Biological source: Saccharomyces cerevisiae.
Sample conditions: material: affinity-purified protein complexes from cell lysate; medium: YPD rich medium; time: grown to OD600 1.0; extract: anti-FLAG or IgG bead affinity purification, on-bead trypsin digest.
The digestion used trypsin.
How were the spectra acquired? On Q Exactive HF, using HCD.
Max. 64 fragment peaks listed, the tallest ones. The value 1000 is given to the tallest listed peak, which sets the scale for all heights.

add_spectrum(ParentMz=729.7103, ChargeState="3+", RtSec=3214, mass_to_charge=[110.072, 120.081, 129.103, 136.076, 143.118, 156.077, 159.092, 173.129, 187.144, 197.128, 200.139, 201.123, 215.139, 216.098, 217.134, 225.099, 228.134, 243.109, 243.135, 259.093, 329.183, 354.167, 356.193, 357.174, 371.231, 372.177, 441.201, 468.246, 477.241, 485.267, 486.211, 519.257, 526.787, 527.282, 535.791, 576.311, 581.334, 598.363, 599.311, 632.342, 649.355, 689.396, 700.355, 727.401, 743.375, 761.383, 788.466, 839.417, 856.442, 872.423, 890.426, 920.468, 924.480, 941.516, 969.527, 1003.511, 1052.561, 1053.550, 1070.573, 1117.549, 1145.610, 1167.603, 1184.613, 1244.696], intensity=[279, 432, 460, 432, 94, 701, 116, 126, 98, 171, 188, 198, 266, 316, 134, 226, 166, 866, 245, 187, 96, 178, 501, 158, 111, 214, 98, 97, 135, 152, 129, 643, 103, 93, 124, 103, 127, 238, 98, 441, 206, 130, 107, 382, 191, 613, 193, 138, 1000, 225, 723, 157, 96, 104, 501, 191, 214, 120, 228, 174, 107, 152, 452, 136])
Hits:
* KIENLEELTNLEELYLSH (prob. 0.99)
Modifications: none; Molecular formula: C97H155N23O34; Calculated monoisotopic mass: 2186.1107 Da; Error: -0.7 ppm; Explained intensity: 78%; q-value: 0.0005; Species: Saccharomyces cerevisiae; Precursor neutral mass: 2186.109 Da
What each peak is: 110.072: H immonium | 136.076: Y immonium | 156.077: y1 | 173.129: LS-CO internal | 187.144: LT-CO internal | 197.128: LT-H2O internal | 200.139: NL-CO internal | 201.123: LS internal | 215.139: LT internal | 216.098: TN internal | 225.099: y2-H2O | 228.134: NL internal | 243.109: y2 | 243.135: IE internal | 259.093: EE internal | 329.183: LTN internal | 354.167: LEE-H2O internal | 356.193: y3 | 371.231: b3 | 372.177: LEE internal | 468.246: b4-NH3 | 519.257: y4 | 526.787: b9-H2O²⁺ | 527.282: b9-NH3²⁺ | 535.791: b9²⁺ | 581.334: b5-NH3 | 632.342: y5 | 649.355: b11²⁺ | 727.401: b6 | 743.375: y6-H2O | 761.383: y6 | 839.417: b7-NH3 | 856.442: b7 | 872.423: y7-H2O | 890.426: y7 | 969.527: b8 | 1003.511: y8 | 1052.561: b9-H2O | 1053.550: b9-NH3 | 1070.573: b9 | 1117.549: y9 | 1184.613: b10